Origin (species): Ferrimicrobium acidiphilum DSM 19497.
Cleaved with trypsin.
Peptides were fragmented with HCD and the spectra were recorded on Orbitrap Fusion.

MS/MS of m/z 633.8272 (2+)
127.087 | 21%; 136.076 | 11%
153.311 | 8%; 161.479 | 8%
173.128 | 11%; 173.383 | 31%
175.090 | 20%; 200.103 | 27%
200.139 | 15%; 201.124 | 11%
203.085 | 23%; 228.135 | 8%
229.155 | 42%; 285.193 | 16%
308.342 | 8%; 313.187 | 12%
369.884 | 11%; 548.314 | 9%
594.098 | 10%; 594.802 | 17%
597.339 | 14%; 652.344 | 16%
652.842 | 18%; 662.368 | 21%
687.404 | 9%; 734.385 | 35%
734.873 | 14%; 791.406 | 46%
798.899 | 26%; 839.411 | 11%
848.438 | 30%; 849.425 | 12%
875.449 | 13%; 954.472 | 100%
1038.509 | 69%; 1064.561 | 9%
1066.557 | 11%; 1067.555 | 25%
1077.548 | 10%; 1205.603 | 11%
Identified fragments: 229.155 [y2], 548.314 [y4], 662.368 [y5], 791.406 [y6], 954.472 [y7], 1067.555 [y8], 200.103 [b3], 313.187 [b4], 875.449 [b8], 1038.509 [b9], 285.193 [a4], 136.076 [imm Y]
Hits:
#1 AGALYENRYPL | 0.99
Molecular formula: C58H87N15O17 | Monoisotopic mass: 1265.6404 Da | Explained intensity: 48% | Cleavages seen: 7 of 10 | Protein match: Argininosuccinate synthase (argG, A0A0D8FSV4) | Location: 78-88 | Protein's organism: Ferrimicrobium acidiphilum | Peptide ends: one end was not made by the enzyme